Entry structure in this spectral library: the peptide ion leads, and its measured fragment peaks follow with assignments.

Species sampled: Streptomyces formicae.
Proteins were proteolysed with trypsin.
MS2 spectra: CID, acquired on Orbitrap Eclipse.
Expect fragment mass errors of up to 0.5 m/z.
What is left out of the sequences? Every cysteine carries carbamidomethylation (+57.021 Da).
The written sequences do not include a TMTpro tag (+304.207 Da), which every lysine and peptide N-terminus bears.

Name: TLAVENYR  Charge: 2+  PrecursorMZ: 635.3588
406.22 | 8 <b1>
418.30 | 18
419.33 | 34
451.26 | 7
452.22 | 26 <y3>
519.33 | 10 <b2>
520.34 | 7
548.29 | 4
564.37 | 17
582.80 | 6
583.20 | 5
590.40 | 20 <b3>
591.63 | 9
600.20 | 16
600.69 | 4
609.14 | 10
613.31 | 8
614.47 | 8
617.35 | 12
617.88 | 5
626.51 | 40 <precursor-18(2+)>
680.35 | 5 <y5>
689.50 | 14 <b4>
751.37 | 6 <y6>
818.53 | 30 <b5>
864.45 | 15 <y7>
932.56 | 12 <b6>
965.52 | 7
1040.60 | 14
1095.64 | 11 <b7>
1108.60 | 14
1109.61 | 21
1110.60 | 6
1111.65 | 7
1112.63 | 100
1113.60 | 30
1114.61 | 36
1115.60 | 36
1116.60 | 5
1140.61 | 5
Conf.: 99%

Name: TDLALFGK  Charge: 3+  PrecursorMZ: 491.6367
327.62 | 3
328.15 | 51 <y3(2+)>
328.70 | 11
353.20 | 8 <b4(2+)>
353.69 | 2
384.69 | 10 <y4(2+)>
385.21 | 4
409.27 | 5
409.71 | 63 <b5(2+)>
410.20 | 13
418.19 | 1
420.20 | 3 <y5(2+)>
451.26 | 21 <y1>
452.34 | 3 <y1+i>
456.97 | 2
462.25 | 1
463.34 | 2
469.30 | 2
474.18 | 1
477.72 | 1
482.72 | 8
483.26 | 73 <b6(2+)>
483.80 | 8
485.55 | 3
485.99 | 3
507.42 | 3
507.81 | 2
508.32 | 100 <y2>
509.34 | 17 <y2+i>
511.77 | 25 <b7(2+)>
512.32 | 6
637.48 | 2 <y3-18>
655.44 | 28 <y3>
656.43 | 8 <y3+i>
705.43 | 22 <b4>
706.42 | 6 <b4+i>
800.46 | 2
817.43 | 1
818.52 | 61 <b5>
819.46 | 22 <b5+i>
Conf.: 99%